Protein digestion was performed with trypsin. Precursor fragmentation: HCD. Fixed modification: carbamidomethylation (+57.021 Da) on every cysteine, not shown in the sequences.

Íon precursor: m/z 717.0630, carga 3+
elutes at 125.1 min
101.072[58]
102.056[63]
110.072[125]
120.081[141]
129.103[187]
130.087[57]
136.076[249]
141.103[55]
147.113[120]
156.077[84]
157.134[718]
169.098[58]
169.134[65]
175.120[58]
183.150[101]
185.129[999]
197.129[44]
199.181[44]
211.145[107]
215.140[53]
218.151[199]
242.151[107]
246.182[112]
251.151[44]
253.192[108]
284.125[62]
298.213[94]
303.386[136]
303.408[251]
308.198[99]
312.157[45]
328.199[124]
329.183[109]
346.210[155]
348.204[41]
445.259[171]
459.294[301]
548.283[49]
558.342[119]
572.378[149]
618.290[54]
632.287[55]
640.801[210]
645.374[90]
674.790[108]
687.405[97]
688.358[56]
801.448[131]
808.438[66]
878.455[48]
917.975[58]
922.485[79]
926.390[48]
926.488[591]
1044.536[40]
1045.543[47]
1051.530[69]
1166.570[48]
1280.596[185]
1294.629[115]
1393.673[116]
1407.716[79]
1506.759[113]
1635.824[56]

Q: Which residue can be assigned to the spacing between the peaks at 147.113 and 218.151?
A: It works out to 71.038, which fits alanine (A) (residue mass 71.037).

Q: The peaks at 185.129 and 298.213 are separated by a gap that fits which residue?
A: The residue mass of leucine or isoleucine (L/I) is 113.084, which matches the gap of 113.084.

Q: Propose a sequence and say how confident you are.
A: ALIPPLHLSYNENDILQAK
Reliability: 99%

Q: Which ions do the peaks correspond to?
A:
- 101.072: Imm-Q
- 102.056: Imm-E
- 110.072: Imm-H
- 129.103: y1-H2O
- 130.087: y1-NH3
- 136.076: Imm-Y
- 147.113: y1
- 157.134: a2
- 183.150: internal IP-CO
- 185.129: b2
- 211.145: internal IP
- 218.151: y2
- 242.151: internal LQ
- 251.151: internal LH
- 298.213: b3
- 308.198: internal IPP
- 328.199: y3-H2O
- 329.183: y3-NH3
- 346.210: y3
- 348.204: internal PLH
- 445.259: internal PPLH
- 459.294: y4
- 558.342: internal PPLHL
- 572.378: y5
- 645.374: internal PPLHLS
- 687.405: y6
- 801.448: y7
- 917.975: y16-NH3++
- 926.488: y16++
- 1044.536: y9
- 1045.543: y9 iso1
- 1294.629: y11
- 1407.716: y12